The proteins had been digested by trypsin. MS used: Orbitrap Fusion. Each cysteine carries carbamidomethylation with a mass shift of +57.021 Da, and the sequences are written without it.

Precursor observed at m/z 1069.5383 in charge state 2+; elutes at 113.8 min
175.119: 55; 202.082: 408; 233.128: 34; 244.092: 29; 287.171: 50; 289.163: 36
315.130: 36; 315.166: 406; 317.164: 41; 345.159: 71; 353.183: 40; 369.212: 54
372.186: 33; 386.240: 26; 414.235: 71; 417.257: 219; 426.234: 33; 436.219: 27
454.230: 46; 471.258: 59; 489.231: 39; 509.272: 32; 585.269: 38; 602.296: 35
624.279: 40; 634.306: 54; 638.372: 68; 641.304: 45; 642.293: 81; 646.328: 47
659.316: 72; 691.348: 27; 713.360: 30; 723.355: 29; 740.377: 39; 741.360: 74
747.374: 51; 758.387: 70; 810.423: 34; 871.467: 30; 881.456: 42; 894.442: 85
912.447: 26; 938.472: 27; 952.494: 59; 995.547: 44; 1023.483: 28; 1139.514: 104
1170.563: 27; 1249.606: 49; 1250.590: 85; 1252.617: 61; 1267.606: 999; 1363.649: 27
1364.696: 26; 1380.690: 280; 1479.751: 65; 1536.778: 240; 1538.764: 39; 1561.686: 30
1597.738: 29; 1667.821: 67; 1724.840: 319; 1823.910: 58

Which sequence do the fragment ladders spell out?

The 2+ precursor at m/z 1069.5383 corresponds to a neutral mass of 2137.062 Da.

y series read C-terminus first; origin at water plus a proton (19.018):
y(n) 417.257: +398.239 = a stretch of undetermined residues
y(n) 646.328: +229.071 = possibly D + N
y(n) 747.374: +101.046 = T
y(n) 894.442: +147.068 = F
y(n) 1023.483: +129.041 = E
y(n) 1170.563: +147.080 = F
y(n) 1267.606: +97.043 = P
y(n) 1380.690: +113.084 = L/I
y(n) 1479.751: +99.061 = V
y(n) 1536.778: +57.027 = G
y(n) 1667.821: +131.043 = M
y(n) 1724.840: +57.019 = G
y(n) 1823.910: +99.070 = V
Taking the last y ion from MH+ leaves 314.16 = possibly K + W

b ladder (N-terminus first), start = proton (1.007):
b2 202.082: +201.075 = possibly N + S
b3 315.166: +113.084 = L/I
b4 414.235: +99.069 = V
b5 471.258: +57.023 = G
b6 602.296: +131.038 = M
b7 659.316: +57.020 = G
b8 758.387: +99.071 = V
b9 871.467: +113.080 = L/I

What the steps support is (201.075 Da)LVGMGVLPFEFT(229.071 Da)(398.239 Da); they leave the rest open. Mass does not tell L from I, so L stands for either.

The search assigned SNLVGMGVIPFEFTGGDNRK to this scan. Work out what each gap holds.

SN accounts for the 201.075 gap (calc. 201.075).
GGD accounts for the 229.071 gap (calc. 229.070).
NRK accounts for the 398.239 gap (calc. 398.239).
Whole peptide: calculated 2137.063 Da, measured 2137.062.

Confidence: 0.99
Interpreted peaks: [(417.26, "y3"), (646.33, "y6"), (747.37, "y7"), (894.44, "y8"), (1023.48, "y9"), (1170.56, "y10"), (1267.61, "y11"), (634.31, "y11^2"), (1380.69, "y12"), (1479.75, "y13"), (740.38, "y13^2"), (1536.78, "y14"), (1667.82, "y15"), (1724.84, "y16"), (1823.91, "y17"), (202.08, "b2"), (315.17, "b3"), (414.24, "b4"), (471.26, "b5"), (602.30, "b6"), (659.32, "b7"), (758.39, "b8"), (871.47, "b9"), (1249.61, "y11-H2O"), (1250.59, "y11-NH3"), (454.23, "b5-NH3"), (585.27, "b6-NH3"), (641.30, "b7-H2O"), (642.29, "b7-NH3"), (741.36, "b8-NH3"), (287.17, "a3"), (386.24, "a4"), (345.16, "int VGMG")]
Likely also present: QDAPELIDSHASDAQPYLDALAAGDHALAAR (3+), giving y1 175.12, b2 244.09, b3 315.13, y6 638.37, y8 810.42, y9 881.46, y10 952.49